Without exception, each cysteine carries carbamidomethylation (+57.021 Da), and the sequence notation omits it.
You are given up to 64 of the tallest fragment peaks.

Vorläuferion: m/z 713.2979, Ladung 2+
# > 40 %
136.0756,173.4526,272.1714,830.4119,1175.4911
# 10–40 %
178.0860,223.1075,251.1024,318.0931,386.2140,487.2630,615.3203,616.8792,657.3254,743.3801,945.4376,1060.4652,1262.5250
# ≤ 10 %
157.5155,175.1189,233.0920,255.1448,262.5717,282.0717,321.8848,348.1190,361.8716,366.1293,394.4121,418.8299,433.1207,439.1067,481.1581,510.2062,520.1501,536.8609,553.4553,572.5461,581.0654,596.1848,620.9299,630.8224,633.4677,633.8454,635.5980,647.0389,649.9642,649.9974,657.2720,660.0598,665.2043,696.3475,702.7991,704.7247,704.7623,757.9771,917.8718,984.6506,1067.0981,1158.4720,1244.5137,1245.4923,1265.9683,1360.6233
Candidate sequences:
1) YSDDDSQQTNPR | 99%
Modifications: none | Theoretical neutral mass: 1424.5804 Da | Precursor mass error: +0.6 ppm | Backbone bonds with an ion: 11 of 11 | Protein match: Type II secretion system protein D (SMUL_1492, A0AA86AN03) | Position in protein: 404-415 | Species: Sulfurospirillum multivorans | Neutral mass: 1424.581 Da | Stretches of unproven order: none
Ion assignments:
175.12 → y1
272.17 → y2
386.21 → y3
487.26 → y4
615.32 → y5
743.38 → y6
830.41 → y7
945.44 → y8
1060.47 → y9
1175.49 → y10
1262.53 → y11
251.10 → b2
366.13 → b3
481.16 → b4
596.18 → b5
255.14 → y2-NH3
1158.47 → y10-NH3
1244.51 → y11-H2O
1245.49 → y11-NH3
233.09 → b2-H2O
348.12 → b3-H2O
665.20 → b6-H2O
223.11 → a2
318.09 → internal-SDD
433.12 → internal-SDDD
136.08 → imm(Y)

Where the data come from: The study covers Sulfurospirillum multivorans and Sulfurospirillum cavolei NBRC 109482. The sample: material: cells; extract: crude extract, short SDS gel cleanup. The proteins were cleaved with trypsin. Data were collected with HCD fragmentation on Orbitrap Fusion.